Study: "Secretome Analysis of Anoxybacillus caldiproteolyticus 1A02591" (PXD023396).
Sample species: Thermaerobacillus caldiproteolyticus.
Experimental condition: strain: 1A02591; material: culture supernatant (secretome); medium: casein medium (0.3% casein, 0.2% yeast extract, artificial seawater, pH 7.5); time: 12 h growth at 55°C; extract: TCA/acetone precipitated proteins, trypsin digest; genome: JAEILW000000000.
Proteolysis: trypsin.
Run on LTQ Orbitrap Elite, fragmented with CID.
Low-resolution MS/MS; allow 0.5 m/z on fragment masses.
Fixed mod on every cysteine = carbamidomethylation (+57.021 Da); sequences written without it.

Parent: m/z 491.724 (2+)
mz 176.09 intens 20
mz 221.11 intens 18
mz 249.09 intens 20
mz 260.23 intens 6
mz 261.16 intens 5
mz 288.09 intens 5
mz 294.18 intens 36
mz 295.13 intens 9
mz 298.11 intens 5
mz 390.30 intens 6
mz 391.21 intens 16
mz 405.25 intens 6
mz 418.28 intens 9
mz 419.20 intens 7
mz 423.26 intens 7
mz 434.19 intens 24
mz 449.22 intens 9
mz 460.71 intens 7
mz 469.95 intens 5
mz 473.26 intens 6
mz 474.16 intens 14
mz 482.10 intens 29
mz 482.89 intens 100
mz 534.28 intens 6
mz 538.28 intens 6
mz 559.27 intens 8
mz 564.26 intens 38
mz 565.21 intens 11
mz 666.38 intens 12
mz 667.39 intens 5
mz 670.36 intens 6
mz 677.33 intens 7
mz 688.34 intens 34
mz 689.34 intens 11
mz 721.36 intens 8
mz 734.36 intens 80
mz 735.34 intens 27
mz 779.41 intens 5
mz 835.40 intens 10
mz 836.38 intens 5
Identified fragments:
449.22,y3+
564.26,y4+
677.33,y5+
734.36,y6+
835.40,y7+
418.28,y7++
249.09,b2+
534.28,b5+
288.09,b3-H2O+
221.11,a2+
391.21,a4+
482.89,precursor-H2O++
565.21,y4+ isotope
735.34,y6+ isotope
836.38,y7+ isotope
First choice: FTGIDNCR, almost certain, 99%
Modified residues: only the fixed ones; Intensity explained: 56%; Protein: 3-hydroxyacyl-[acyl-carrier-protein] dehydratase FabZ (fabZ, A0A7V9Z5N6); Residues: 85-92; Neutral mass: 981.433 Da; Residues the ladder does not order: N6-R8